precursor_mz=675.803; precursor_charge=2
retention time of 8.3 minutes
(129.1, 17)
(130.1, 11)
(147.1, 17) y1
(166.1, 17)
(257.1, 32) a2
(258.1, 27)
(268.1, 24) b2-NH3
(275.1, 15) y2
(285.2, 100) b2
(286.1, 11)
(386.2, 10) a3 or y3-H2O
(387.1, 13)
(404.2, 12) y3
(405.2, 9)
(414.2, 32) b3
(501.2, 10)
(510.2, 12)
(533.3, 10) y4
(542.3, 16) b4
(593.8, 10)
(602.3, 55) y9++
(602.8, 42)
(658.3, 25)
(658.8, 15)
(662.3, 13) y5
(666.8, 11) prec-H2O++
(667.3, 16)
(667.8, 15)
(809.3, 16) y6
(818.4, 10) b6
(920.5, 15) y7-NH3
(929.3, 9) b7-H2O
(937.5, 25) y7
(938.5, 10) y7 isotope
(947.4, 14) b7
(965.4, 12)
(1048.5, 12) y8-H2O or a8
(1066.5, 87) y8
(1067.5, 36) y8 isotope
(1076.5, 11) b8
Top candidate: FHEQFEEEQK [0.99]
Modified residues: none
Elemental formula: C60H83N15O21
Theoretical neutral mass: 1349.5888 Da
Order not fixed by the main ion series: none

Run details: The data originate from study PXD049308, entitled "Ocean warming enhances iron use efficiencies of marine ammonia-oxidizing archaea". Sample species: Nitrosopumilus maritimus SCM1. Sample details: strain: SCM1; material: whole cells; medium: trace metal clean medium with 1 mM ammonia. The peptides come from proteins digested with trypsin. Instrument for these spectra: Orbitrap Fusion. MS2 resolution: low (0.5 m/z tolerance).